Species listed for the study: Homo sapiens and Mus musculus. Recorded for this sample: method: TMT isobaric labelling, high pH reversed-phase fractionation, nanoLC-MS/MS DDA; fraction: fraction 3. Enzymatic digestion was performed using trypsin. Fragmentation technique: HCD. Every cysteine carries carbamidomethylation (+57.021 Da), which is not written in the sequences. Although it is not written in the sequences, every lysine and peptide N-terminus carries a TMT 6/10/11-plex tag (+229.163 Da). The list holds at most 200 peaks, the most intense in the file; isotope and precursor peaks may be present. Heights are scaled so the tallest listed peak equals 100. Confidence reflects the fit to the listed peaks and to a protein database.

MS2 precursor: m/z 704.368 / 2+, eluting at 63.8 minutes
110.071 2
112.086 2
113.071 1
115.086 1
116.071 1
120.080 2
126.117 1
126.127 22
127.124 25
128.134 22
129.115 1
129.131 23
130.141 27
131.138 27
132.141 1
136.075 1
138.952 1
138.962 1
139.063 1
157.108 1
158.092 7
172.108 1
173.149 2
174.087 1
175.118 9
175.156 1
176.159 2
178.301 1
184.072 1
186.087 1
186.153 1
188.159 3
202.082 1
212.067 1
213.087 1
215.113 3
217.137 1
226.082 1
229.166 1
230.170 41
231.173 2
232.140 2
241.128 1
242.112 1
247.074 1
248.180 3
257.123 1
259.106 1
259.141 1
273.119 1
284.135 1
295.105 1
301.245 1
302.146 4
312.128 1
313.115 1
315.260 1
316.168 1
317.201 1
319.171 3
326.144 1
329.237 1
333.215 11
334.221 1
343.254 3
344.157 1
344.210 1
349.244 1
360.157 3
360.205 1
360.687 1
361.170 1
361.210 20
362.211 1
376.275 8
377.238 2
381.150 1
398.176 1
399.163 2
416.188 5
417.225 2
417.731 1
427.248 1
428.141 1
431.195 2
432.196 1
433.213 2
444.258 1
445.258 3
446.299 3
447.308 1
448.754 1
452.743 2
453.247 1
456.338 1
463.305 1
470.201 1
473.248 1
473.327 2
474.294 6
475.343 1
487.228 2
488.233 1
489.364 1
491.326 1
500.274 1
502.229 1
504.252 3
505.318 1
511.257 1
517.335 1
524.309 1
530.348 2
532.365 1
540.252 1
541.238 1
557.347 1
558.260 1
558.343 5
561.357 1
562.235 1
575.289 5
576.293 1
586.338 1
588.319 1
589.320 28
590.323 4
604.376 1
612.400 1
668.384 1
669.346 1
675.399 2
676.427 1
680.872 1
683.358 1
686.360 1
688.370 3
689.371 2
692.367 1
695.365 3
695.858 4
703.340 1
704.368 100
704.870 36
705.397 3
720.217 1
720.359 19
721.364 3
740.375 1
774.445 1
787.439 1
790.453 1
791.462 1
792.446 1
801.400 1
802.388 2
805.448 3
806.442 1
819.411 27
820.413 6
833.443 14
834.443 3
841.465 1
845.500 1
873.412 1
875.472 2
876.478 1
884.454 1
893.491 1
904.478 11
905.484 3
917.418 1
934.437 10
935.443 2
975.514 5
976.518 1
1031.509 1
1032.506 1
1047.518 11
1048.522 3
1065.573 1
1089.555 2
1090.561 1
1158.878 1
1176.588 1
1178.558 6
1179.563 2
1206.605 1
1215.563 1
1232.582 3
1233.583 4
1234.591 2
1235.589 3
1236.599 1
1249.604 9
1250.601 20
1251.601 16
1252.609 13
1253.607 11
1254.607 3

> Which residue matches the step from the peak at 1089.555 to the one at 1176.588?
The separation is 87.033, consistent with serine (S) at residue mass 87.032.

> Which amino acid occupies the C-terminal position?
Arginine, symbol R.

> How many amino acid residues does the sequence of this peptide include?
11 amino acid residues.

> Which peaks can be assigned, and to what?
y1 +R 175.118; y2 +G 232.140; y3 +S 319.171; y4 +N 433.213; y5 +A 504.252; y6 +A 575.289; y7 +L 688.370; y8 +M 819.411; y9 +D 934.437; y10 +I 1047.518; b1 +M 361.210; b2 +I 474.294; b3 +D 589.320; b4 +M 720.359; b5 +L 833.443; b6 +A 904.478; b7 +A 975.514; b8 +N 1089.555; b9 +S 1176.588; y1-H2O 157.108; y1-NH3 158.092; y2-NH3 215.113; y3-NH3 302.146; y4-NH3 416.188; y5-NH3 487.228; y6-NH3 558.260; y8-H2O 801.400; y8-NH3 802.388; y9-NH3 917.418; a1 333.215; a2 446.299; a4 692.367; a5 805.448; precursor-H2O(2+) 695.365; precursor-NH3(2+) 695.858; precursor(2+) 704.368; int(NS-CO) 174.087; int(NS-H2O) 184.072; int(AN) 186.087; int(NS) 202.082; int(DM) 247.074; int(AAN) 257.123; int(ANS) 273.119; int(MLA) 316.168; int(AANS) 344.157; int(IDM) 360.157; int(DMLA) 431.195; imm. R-NH3 112.086; imm. R 129.115; cleaved tag 230.170; tag reporter 126.117; tag reporter 126.127; tag reporter 127.124; tag reporter 128.134; tag reporter 129.131; tag reporter 130.141; tag reporter 131.138; tag reporter M+1 132.141; cleaved tag M+1 231.173; a1 M+1 334.221; b1 M+1 362.211; int(DMLA) M+1 432.196; y5-NH3 M+1 488.233; y6 M+1 576.293; b3 M+1 590.323; y7 M+1 689.371; precursor(2+) M+1 704.870; b4 M+1 721.364; y8 M+1 820.413; b5 M+1 834.443; b6 M+1 905.484; y9 M+1 935.443; b7 M+1 976.518; y10 M+1 1048.522; b8 M+1 1090.561

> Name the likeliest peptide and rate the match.
MIDMLAANSGR, probability 0.99

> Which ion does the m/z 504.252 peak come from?
That peak, m/z 504.252, is y5: the last 5 residues (ANSGR), charge 1+.

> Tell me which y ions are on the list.
y1, y2, y3, y4, y5, y6, y7, y8, y9 and y10.